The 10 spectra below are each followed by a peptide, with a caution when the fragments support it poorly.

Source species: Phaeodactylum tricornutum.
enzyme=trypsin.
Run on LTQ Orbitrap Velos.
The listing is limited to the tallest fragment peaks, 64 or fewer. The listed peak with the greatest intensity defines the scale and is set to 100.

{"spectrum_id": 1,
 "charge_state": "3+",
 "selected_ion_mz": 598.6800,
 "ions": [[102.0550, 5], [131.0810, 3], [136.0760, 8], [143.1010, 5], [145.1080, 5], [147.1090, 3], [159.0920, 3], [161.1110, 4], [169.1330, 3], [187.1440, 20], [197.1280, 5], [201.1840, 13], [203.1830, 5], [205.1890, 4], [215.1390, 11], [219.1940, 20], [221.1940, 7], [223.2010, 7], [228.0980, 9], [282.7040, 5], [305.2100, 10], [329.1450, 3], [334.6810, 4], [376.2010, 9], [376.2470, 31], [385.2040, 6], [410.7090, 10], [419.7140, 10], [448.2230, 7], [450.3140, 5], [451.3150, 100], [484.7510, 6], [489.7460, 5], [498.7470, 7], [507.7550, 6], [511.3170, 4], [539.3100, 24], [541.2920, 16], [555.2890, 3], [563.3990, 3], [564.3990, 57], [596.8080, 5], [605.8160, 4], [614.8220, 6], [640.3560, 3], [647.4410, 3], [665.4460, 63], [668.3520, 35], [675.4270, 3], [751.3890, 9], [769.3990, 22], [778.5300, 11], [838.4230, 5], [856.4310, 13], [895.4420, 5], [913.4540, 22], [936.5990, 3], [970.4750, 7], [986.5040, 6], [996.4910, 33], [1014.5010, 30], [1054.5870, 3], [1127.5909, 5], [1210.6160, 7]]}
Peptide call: (itraq8)-AYETSGTLTLK(itraq8) as its M+2 isotope
Assignment confidence: confident
Calculated mass: 1791.0239 Da | Protein's organism: Phaeodactylum tricornutum | Measured neutral mass: 1793.018 Da (M+2 peak)
Marked peaks:
451.32 y1
665.45 y3
564.40 y2
668.35 b3
996.49 b7-H2O
376.25 b1
1014.50 b7
539.31 b2
913.45 b6
769.40 b4
187.14 int TL-CO
856.43 b5
215.14 int TL
778.53 y4
305.21 whole tag
751.39 b4-H2O
136.08 imm. Y
1210.62 b9-H2O
986.50 a7
895.44 b6-H2O
838.42 b5-H2O
102.06 imm. E
197.13 int TL-H2O
282.70 y2(2+)
1127.59 b8
511.32 a2
936.60 y6
647.44 y3-H2O
640.36 a3

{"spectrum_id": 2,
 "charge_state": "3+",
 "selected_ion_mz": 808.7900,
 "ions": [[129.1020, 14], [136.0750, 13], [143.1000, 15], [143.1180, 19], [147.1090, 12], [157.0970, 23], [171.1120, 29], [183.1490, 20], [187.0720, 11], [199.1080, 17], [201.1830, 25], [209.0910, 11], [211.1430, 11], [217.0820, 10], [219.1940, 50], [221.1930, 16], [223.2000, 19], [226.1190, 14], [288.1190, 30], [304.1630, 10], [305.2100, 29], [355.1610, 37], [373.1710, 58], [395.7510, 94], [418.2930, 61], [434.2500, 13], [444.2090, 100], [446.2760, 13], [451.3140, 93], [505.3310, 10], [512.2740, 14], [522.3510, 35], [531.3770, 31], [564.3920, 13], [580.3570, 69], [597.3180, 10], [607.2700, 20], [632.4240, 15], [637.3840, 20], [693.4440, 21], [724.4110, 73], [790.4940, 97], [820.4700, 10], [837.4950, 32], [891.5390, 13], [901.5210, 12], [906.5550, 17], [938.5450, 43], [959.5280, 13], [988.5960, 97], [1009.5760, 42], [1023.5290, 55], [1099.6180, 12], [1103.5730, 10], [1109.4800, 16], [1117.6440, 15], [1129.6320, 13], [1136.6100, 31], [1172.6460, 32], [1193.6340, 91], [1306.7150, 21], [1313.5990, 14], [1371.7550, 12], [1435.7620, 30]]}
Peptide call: (itraq8)-ILTM(ox)Q(deam)DLGIEPTPIEK(itraq8) as its M+1 isotope
Assignment confidence: probable
Calculated mass: 2422.3490 Da | Protein's organism: Phaeodactylum tricornutum | Measured neutral mass: 2423.348 Da (M+1 peak)
Marked peaks:
790.49 y4
988.60 y6
395.75 y4(2+)
451.31 y1
1193.63 b8
580.36 y2
418.29 b1
1023.53 b6
531.38 b2
1136.61 b7
1435.76 b10
171.11 int LG
305.21 whole tag
693.44 y3
1306.72 b9
183.15 int PI-CO
143.12 int LG-CO
199.11 int PT
1117.64 y7
632.42 b3
446.28 y5(2+)
891.54 y5
959.53 b6-CH4SO
1129.63 b8-CH4SO
1371.76 b10-CH4SO
1099.62 y7-H2O
211.14 int PI

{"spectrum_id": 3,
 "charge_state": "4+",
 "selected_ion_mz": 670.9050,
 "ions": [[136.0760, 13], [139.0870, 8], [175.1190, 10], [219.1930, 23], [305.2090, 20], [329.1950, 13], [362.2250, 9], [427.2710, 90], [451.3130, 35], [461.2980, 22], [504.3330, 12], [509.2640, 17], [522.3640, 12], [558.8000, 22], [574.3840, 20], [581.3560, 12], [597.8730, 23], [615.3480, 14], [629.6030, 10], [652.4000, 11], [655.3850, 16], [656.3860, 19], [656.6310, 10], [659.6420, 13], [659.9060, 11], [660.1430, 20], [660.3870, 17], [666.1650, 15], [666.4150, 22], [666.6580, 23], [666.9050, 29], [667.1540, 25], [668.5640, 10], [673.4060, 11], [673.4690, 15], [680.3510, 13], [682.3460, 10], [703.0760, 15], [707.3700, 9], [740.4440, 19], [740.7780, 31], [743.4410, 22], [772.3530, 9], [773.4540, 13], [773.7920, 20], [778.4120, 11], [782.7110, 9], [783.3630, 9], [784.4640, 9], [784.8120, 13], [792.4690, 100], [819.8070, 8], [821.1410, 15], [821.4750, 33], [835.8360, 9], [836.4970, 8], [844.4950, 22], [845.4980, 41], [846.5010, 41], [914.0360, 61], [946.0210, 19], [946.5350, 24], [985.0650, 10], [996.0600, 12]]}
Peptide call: (itraq8)-GVIVVGATNRVDILDAALLRPGR as its M+1 isotope
Assignment confidence: probable
Calculated mass: 2678.5862 Da | Protein's organism: Phaeodactylum tricornutum | Measured neutral mass: 2679.591 Da (M+1 peak)
Marked peaks:
427.27 y8(2+)
914.04 b15(2+)
740.78 y21(3+) iso1
597.87 y11(2+)
461.30 b2
743.44 b12(2+)
773.79 y22(3+) iso1
574.38 b3
946.02 y18-NH3(2+)
740.44 y21(3+)
655.39 y12(2+)
773.45 y22(3+)
329.20 y3
581.36 y5-NH3
985.07 b17(2+)
175.12 y1
784.46 b20(3+)
835.84 b22(3+)
836.50 y8-NH3

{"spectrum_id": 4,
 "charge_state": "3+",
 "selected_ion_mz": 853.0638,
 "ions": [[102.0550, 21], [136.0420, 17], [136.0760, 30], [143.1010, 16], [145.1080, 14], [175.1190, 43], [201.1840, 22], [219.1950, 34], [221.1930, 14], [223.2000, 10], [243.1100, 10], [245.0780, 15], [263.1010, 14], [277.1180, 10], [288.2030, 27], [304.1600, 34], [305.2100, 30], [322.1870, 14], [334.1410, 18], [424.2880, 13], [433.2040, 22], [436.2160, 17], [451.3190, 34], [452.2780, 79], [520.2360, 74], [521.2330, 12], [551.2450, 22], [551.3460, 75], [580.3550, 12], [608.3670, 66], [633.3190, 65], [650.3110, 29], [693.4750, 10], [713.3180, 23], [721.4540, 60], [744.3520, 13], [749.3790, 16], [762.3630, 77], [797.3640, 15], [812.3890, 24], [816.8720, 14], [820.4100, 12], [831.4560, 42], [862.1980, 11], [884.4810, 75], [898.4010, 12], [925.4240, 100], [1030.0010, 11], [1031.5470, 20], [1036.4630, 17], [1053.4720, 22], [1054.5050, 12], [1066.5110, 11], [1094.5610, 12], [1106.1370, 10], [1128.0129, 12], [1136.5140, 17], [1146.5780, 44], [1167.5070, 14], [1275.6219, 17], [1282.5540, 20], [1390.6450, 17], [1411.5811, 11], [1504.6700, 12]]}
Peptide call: (itraq8)-FVGLM(diox)FDEDNQYELSEER
Assignment confidence: probable
Calculated mass: 2556.1633 Da | Precursor mass error: +2.4 ppm | Protein's organism: Phaeodactylum tricornutum | Measured neutral mass: 2556.170 Da
Marked peaks:
925.42 y7
452.28 b1
762.36 y6
551.35 b2
884.48 b5
520.24 y4
608.37 b3
633.32 y5
721.45 b4
1146.58 b7
175.12 y1
304.16 y2
136.08 imm. Y
305.21 whole tag
1053.47 y8
433.20 y3
102.06 imm. E
1282.55 y10
1031.55 b6
334.14 int GLM(diox)
1036.46 y8-NH3
1390.65 b9
1275.62 b8
245.08 int DE
263.10 int FD
1167.51 y9
424.29 a1
744.35 y6-H2O
1504.67 b10
1411.58 y11
243.11 int NQ
277.12 int LM(diox)

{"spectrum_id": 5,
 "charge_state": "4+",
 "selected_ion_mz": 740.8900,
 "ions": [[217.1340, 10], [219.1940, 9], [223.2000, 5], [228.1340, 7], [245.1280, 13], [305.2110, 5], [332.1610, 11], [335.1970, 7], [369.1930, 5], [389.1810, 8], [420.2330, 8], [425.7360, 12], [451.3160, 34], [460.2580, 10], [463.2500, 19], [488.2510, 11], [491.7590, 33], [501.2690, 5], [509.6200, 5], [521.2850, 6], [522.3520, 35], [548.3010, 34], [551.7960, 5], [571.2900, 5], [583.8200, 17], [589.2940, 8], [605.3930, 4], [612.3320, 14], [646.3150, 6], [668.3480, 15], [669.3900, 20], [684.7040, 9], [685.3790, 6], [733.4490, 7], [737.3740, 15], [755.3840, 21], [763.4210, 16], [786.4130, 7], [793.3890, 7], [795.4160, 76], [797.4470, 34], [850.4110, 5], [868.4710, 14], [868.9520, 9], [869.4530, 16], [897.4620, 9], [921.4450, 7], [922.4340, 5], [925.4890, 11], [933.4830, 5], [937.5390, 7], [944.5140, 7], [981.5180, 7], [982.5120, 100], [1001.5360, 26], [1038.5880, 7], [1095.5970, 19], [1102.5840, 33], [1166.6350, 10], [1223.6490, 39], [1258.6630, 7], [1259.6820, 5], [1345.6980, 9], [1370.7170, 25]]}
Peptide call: (itraq8)-DTFSLGGLAGFPFSGVTGFGAM(ox)AK(itraq8) as its M+1 isotope
Assignment confidence: confident
Calculated mass: 2958.5411 Da | Protein's organism: Phaeodactylum tricornutum | Measured neutral mass: 2959.531 Da (M+1 peak)
Marked peaks:
982.51 b7
795.42 y13(2+)
1223.65 b10
522.35 y2
797.45 y5
451.32 y1
1102.58 y8
1001.54 y7
1370.72 b11
755.38 b4
669.39 y3
1095.60 b8
763.42 y13-CH4SO(2+)
869.45 y14(2+) iso1
737.37 b4-H2O
668.35 b3
868.47 b5
245.13 int FP
488.25 int PFSGV
925.49 b6
332.16 int PFS
1166.64 b9
217.13 int FP-CO
1345.70 y11
897.46 y15(2+)
868.95 y14(2+)
389.18 int PFSG
589.29 int PFSGVT
420.23 b1
335.20 y3(2+)
1258.66 y10
1038.59 y8-CH4SO
937.54 y7-CH4SO
786.41 y13-H2O(2+)
944.51 y6
733.45 y5-CH4SO
228.13 int LGG
521.29 b2
501.27 y7(2+)
551.80 y8(2+)
305.21 whole tag
605.39 y3-CH4SO

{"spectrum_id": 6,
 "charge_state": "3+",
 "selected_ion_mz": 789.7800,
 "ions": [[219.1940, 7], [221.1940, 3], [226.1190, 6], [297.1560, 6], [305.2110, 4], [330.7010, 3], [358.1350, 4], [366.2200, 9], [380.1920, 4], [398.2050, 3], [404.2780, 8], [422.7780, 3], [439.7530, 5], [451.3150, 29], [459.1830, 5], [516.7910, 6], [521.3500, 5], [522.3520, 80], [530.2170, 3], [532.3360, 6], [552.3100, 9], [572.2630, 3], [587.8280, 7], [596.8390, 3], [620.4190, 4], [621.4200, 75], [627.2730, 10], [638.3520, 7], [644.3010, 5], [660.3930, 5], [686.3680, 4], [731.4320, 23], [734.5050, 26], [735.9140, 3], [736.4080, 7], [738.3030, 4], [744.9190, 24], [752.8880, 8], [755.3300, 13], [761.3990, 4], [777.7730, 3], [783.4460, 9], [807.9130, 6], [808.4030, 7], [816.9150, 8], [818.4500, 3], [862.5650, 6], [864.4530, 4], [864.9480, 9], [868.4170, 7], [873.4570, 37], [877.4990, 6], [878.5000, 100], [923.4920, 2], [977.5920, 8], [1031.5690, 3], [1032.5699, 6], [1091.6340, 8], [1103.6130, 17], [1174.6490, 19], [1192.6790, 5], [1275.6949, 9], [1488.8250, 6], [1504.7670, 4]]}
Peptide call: (itraq8)-VQQAFPGAATNDQLVAK(itraq8) as its M+1 isotope
Assignment confidence: confident
Calculated mass: 2365.3215 Da | Protein's organism: Phaeodactylum tricornutum | Measured neutral mass: 2366.318 Da (M+1 peak)
Marked peaks:
878.50 b5
522.35 y2
621.42 y3
451.32 y1
734.51 y4
744.92 y12(2+)
731.43 b4
1174.65 b9
1103.61 b8
783.45 prec-H2O(3+)
1275.69 b10
1091.63 y7
977.59 y6
404.28 b1
736.41 y12-NH3(2+)
532.34 b2
862.57 y5
1032.57 b7
297.16 int PGAA
226.12 int PGA
1488.83 y12
1192.68 y8
660.39 b3
459.18 int TNDQ
305.21 whole tag
358.14 int NDQ
1504.77 b12
735.91 y12-H2O(2+)
398.21 int PGAAT
596.84 y8(2+)
818.45 y13(2+)

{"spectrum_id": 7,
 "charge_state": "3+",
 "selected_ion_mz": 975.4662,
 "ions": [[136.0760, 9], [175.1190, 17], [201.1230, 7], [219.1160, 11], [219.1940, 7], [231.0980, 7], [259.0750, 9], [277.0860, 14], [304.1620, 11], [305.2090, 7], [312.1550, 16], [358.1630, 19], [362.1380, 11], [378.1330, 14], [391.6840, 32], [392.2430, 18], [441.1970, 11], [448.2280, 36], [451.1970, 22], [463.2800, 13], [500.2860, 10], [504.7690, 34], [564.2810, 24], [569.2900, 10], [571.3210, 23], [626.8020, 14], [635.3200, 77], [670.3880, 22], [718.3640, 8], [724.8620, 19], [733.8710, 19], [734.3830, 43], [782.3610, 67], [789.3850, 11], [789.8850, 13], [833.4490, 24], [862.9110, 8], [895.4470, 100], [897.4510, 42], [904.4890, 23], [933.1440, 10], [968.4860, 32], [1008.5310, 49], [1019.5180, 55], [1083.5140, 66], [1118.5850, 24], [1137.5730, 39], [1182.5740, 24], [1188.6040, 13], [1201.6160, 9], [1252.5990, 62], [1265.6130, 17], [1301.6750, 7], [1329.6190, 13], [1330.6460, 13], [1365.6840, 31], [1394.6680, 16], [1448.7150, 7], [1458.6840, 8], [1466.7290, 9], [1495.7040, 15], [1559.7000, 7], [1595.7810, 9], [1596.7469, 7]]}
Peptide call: (itraq8)-SAGDM(ox)LLEDLTEMVDAYVALM(diox)ER
Assignment confidence: possible
Other contenders: (itraq8)-SAGDM(ox)LLEDLTEM(diox)VDAYVALMER [unlikely]
Protein's organism: Phaeodactylum tricornutum | Measured neutral mass: 2923.377 Da
Marked peaks, assuming the first:
895.45 b6
782.36 b5
1252.60 b9
1008.53 b7
1137.57 b8
1365.68 b10
392.24 b1
175.12 y1
1188.60 b9-CH4SO
463.28 b2
1329.62 y11
362.14 int TEM
304.16 y2
136.08 imm. Y
1466.73 b11
1595.78 b12
718.36 b5-CH4SO
231.10 int TE
1559.70 y13
305.21 whole tag
1448.72 b11-H2O

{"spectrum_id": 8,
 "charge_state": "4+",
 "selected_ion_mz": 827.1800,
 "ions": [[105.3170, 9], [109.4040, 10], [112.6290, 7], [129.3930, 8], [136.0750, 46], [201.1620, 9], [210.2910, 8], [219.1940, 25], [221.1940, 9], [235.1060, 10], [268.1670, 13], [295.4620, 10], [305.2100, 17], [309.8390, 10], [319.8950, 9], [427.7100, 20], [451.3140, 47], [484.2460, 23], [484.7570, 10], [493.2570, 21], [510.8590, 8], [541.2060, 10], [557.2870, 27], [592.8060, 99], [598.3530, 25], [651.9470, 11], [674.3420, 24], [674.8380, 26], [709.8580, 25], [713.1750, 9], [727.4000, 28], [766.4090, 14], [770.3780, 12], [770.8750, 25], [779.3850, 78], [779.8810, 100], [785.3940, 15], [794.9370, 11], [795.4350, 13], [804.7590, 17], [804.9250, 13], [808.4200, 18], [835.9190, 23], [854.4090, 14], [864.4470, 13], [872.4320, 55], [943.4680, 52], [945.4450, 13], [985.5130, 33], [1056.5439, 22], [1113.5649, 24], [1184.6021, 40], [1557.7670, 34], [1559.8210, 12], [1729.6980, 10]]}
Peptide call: (itraq8)-TTDYSIQAYALTLPSESTLSEEM(ox)K(itraq8) as its M+3 isotope
Assignment confidence: confident
Calculated mass: 3301.6737 Da | Protein's organism: Phaeodactylum tricornutum | Measured neutral mass: 3304.691 Da (M+3 peak)
Marked peaks:
779.88 y11(2+) iso1
779.39 y11(2+)
872.43 b5
943.47 y5
451.31 y1
136.08 imm. Y
1184.60 b8
1557.77 y11
985.51 b6
727.40 y3
598.35 y2
770.88 y11-NH3(2+)
1113.56 b7
835.92 y12(2+)
1056.54 y6
305.21 whole tag
785.39 b4
854.41 b5-H2O
770.38 y11-H2O(2+)
235.11 int AY

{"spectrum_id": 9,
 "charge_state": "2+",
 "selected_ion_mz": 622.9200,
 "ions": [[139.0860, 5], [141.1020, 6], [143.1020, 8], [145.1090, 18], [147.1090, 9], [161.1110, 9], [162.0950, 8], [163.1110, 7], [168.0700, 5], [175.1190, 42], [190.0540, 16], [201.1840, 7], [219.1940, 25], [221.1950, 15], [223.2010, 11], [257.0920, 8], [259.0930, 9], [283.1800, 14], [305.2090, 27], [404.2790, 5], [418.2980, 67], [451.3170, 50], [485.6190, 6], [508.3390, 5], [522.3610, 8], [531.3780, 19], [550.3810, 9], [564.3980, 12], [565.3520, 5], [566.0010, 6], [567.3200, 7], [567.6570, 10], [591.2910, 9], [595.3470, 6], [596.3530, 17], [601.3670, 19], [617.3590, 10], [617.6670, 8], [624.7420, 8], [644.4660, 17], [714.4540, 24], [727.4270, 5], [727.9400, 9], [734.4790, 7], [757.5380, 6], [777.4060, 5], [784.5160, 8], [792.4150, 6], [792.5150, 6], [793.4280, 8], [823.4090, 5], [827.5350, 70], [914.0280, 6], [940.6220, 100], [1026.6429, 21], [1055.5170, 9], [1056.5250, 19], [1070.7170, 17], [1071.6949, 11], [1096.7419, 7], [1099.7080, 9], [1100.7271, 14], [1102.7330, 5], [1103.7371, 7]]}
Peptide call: (itraq8)-LLILALER
Assignment confidence: possible
Measured neutral mass: 1243.825 Da
Marked peaks:
827.54 y7
418.30 b1
175.12 y1
714.45 y6
601.37 y5
531.38 b2
644.47 b3
1070.72 b7
757.54 b4

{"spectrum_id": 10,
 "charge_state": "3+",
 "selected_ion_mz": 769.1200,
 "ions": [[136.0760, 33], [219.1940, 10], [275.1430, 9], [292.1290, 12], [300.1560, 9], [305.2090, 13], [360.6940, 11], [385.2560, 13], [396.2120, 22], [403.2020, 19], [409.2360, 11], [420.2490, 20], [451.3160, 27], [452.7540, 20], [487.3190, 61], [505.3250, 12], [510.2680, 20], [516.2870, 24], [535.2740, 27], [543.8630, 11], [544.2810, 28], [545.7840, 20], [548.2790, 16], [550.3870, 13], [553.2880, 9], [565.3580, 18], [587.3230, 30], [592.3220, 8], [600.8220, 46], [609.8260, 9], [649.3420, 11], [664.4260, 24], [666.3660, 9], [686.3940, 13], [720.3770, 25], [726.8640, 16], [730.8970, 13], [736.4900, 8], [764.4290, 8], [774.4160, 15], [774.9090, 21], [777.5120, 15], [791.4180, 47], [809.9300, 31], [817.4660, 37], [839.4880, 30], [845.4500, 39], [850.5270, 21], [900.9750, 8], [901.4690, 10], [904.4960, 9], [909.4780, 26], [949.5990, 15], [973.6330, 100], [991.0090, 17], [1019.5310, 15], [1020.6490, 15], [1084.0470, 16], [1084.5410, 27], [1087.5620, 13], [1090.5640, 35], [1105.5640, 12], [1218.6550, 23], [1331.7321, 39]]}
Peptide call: (itraq8)-SIPEGESTLLPVIVNK(itraq8) as its M+1 isotope
Assignment confidence: confident
Calculated mass: 2303.3562 Da | Protein's organism: Phaeodactylum tricornutum | Measured neutral mass: 2304.338 Da (M+1 peak)
Marked peaks:
973.63 y6
487.32 y6(2+)
1331.73 b10
451.32 y1
664.43 y3
1218.66 b9
565.36 y2
777.51 y4
305.21 whole tag
1087.56 b8-H2O
505.33 b2
1105.56 b8
543.86 y7(2+)